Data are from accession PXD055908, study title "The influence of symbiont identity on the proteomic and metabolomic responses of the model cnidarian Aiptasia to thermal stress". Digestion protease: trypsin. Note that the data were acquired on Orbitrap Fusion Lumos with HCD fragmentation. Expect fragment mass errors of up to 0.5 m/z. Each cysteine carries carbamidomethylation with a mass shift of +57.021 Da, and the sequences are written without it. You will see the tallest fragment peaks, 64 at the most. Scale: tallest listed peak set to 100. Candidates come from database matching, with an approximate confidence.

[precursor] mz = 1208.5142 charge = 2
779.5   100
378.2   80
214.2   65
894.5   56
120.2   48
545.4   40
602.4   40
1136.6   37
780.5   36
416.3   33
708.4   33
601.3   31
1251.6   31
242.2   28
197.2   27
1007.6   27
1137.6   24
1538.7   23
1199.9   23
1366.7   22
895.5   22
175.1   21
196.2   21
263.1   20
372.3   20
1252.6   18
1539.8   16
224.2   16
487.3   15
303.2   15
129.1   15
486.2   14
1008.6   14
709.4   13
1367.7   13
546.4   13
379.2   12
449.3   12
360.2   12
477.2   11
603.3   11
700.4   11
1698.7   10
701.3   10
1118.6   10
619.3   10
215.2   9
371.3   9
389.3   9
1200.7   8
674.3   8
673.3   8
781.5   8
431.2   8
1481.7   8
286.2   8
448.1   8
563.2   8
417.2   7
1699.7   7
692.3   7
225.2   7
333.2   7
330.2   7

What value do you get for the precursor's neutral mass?
2415.014 Da, found by subtracting 1.00728 from the m/z and multiplying the difference by 2.

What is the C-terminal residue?
Arginine (R)

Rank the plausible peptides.
QIFDDVCGDDDEIDAYELQR, probability 99%

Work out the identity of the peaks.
[(779.5, "y6+"), (214.2, "a2+"), (894.5, "y7+"), (120.2, "F immonium"), (545.4, "y4+"), (602.4, "b5-NH3+"), (1136.6, "y9+"), (780.5, "y6+ isotope"), (416.3, "y3+"), (708.4, "y5+"), (601.3, "b5-H2O+"), (1251.6, "y10+"), (242.2, "b2+"), (1007.6, "y8+"), (1137.6, "y9+ isotope"), (1538.7, "y13+"), (1366.7, "y11+"), (895.5, "y7+ isotope"), (175.1, "y1+"), (372.3, "b3-NH3+"), (1252.6, "y10+ isotope"), (1539.8, "y13+ isotope"), (224.2, "b2-H2O+"), (487.3, "b4-NH3+"), (303.2, "y2+"), (486.2, "b4-H2O+"), (1008.6, "y8+ isotope"), (709.4, "y5+ isotope"), (1367.7, "y11+ isotope"), (546.4, "y4+ isotope"), (603.3, "b5-NH3+ isotope"), (700.4, "b6-H2O+"), (1698.7, "y14+"), (1118.6, "y9-H2O+"), (619.3, "b5+"), (371.3, "b3-H2O+"), (389.3, "b3+"), (1481.7, "y12+"), (286.2, "y2-NH3+"), (417.2, "y3+ isotope"), (1699.7, "y14+ isotope")]

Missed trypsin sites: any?
Zero.

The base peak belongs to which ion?
m/z 779.5 corresponds to y6+, i.e. the last 6 residues (AYELQR), charge 1+.